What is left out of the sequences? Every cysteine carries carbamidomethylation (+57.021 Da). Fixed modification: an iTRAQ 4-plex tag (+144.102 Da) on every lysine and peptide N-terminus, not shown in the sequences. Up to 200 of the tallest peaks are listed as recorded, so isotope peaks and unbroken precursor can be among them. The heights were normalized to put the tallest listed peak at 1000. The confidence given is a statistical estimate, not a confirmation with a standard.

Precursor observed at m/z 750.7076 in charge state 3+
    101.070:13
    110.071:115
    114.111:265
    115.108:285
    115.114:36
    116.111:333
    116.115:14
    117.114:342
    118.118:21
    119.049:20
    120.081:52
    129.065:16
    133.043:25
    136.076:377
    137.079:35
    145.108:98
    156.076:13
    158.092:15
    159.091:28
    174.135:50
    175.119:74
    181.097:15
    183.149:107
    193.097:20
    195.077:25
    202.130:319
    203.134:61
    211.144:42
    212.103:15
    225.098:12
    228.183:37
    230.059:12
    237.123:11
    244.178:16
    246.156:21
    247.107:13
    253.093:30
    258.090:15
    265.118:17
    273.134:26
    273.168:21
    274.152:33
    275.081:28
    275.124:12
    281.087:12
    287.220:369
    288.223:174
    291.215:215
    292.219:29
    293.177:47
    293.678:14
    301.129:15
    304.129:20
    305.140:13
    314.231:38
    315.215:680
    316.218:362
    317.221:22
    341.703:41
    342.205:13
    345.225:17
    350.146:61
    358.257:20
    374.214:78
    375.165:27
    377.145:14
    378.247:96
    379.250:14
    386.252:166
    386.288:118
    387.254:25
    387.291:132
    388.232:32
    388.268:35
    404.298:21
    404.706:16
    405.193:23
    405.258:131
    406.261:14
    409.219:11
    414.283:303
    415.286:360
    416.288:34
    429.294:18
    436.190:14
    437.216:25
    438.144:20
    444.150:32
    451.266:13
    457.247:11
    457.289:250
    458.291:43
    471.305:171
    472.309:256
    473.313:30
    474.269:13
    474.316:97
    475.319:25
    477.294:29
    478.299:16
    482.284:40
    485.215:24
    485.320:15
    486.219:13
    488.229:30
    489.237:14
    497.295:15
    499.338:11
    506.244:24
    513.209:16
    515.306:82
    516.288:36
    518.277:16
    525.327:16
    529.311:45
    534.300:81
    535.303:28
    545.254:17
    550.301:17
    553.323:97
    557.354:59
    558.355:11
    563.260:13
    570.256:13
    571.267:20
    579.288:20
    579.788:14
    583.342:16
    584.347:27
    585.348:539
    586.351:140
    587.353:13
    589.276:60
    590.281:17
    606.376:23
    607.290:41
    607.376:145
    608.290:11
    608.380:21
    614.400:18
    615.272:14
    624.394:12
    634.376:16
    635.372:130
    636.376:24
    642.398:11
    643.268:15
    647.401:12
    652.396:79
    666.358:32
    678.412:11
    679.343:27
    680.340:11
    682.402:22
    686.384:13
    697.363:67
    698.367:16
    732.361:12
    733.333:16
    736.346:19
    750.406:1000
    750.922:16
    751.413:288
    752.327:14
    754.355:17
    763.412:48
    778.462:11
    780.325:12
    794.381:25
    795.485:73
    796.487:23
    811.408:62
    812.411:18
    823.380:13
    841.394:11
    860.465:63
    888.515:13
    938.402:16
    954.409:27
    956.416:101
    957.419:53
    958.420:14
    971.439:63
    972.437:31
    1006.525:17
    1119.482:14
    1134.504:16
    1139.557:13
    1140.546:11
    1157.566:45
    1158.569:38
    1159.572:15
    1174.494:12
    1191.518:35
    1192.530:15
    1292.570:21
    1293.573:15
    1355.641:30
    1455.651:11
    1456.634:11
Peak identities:
101.070: Imm-Q
114.111: tag reporter
115.108: tag reporter
115.114: tag reporter
116.111: tag reporter
116.115: tag reporter
117.114: tag reporter
118.118: tag reporter M+1
133.043: Imm-C(cam)
136.076: Imm-Y
137.079: Imm-Y M+1
145.108: tag ion
174.135: a1
183.149: internal-PL-CO
202.130: b1
203.134: b1 M+1
211.144: internal-PL
237.123: internal-YT-CO
247.107: internal-YT-H2O
265.118: internal-YT
275.081: internal-CN
287.220: a2
291.215: y1
292.219: y1 M+1
315.215: b2
358.257: a3
386.252: b3
387.254: b3 M+1
388.232: y2-NH3
405.258: y2
406.261: y2 M+1
429.294: a4
438.144: internal-YCN
457.289: b4
458.291: b4 M+1
516.288: y3-H2O
534.300: y3
535.303: y3 M+1
557.354: a5
558.355: a5 M+1
585.348: b5
586.351: b5 M+1
587.353: b5 M+2
682.402: b6
697.363: y4
698.367: y4 M+1
778.462: b7-NH3
794.381: y5-NH3
795.485: b7
796.487: b7 M+1
811.408: y5
812.411: y5 M+1
954.409: y6-NH3
971.439: y6
972.437: y6 M+1
1134.504: y7
1174.494: y8-NH3
1191.518: y8
1192.530: y8 M+1
1292.570: y9
1293.573: y9 M+1
Peptide: GIAAQPLYTGYCNYENK (99%)
Chemical formula: C95[13C]6H152N24[15N]2O30S | Error: -0.9 ppm | Cleavages seen: 16 of 16 | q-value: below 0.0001 | Species: Mus musculus | Order taken from the database: none

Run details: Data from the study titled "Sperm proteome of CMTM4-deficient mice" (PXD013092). Organism(s): Mus musculus. Recorded for this sample: material: sperm; itraq mix: Cmtm4 knockout and wild type. Proteolysis was carried out with trypsin. Acquired on Q Exactive.